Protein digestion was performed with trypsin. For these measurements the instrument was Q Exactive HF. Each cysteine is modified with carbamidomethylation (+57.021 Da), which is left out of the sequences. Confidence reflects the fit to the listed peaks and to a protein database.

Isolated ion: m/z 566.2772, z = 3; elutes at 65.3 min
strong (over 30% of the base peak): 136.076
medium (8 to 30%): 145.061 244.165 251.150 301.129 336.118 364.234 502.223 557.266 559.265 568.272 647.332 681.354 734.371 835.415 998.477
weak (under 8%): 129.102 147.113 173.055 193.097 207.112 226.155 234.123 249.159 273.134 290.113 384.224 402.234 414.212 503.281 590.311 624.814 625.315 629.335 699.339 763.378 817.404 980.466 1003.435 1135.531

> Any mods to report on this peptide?
None to report.

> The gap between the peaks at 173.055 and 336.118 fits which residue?
gap=163.063; residue=tyrosine (Y); residue mass=163.063

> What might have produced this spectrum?
DGYLLHYTSGSTGTPK [confident]

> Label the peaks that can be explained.
129.102: y1-H2O
136.076: Y immonium
145.061: a2
147.113: y1
173.055: b2
226.155: y2-H2O
244.165: y2
251.150: int LH
273.134: int HY-CO
301.129: int HY
336.118: b3
364.234: int LLH
384.224: y4-H2O
402.234: y4
414.212: int LHY
503.281: y5
559.265: y11-H2O^2+
568.272: y11^2+
590.311: y6
624.814: y12^2+
625.315: y12^2+ isotope
647.332: y7
681.354: y13^2+
699.339: b6
734.371: y8
817.404: y9-H2O
835.415: y9
980.466: y10-H2O
998.477: y10
1135.531: y11

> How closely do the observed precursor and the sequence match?
Calculated m/z 566.2774 implies an error of -0.4 ppm.